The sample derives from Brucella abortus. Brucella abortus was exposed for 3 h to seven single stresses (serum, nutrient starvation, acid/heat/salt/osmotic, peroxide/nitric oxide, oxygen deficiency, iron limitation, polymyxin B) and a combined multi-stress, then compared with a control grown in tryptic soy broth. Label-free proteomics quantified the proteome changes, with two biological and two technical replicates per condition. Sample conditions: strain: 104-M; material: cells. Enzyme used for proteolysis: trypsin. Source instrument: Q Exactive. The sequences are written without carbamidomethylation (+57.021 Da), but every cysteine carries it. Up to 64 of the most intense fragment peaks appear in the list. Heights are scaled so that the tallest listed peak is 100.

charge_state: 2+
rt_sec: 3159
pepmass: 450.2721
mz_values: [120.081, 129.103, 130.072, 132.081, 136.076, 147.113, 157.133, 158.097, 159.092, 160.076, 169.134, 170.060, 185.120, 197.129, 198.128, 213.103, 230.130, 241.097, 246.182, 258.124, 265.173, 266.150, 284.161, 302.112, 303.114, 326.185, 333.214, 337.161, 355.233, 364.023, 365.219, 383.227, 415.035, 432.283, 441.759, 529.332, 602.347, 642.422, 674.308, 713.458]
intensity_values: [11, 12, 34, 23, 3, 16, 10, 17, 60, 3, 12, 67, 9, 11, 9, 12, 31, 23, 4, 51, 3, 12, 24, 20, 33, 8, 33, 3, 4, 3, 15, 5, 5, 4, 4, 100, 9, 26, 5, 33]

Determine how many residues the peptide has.
8 residues in total.

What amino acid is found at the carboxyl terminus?
Lysine, K.

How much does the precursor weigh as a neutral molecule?
Neutral mass = 2 × (m/z − 1.00728) = 898.530 Da.

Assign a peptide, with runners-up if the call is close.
{"WAIPVSVK": 0.99}

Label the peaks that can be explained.
y_5 (529.332), immonium W (159.092), b_2 (258.124), y_3 (333.214), y_7 (713.458), a_2 (230.130), y_6 (642.422), int PVS (284.161), y_1 (147.113), int PV-CO (169.134), y_1-H2O (129.103), int PVS-H2O (266.150), int PV (197.129), y_4 (432.283), precursor-NH3^2+ (441.759), y_2 (246.182), y_5^2+ (265.173)

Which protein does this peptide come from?
Uncharacterized protein (BruAb1_1468, Q57C38), residues 158 to 165.

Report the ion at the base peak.
m/z 529.332 is due to y_5, that is, the last 5 residues (PVSVK), charge 1+.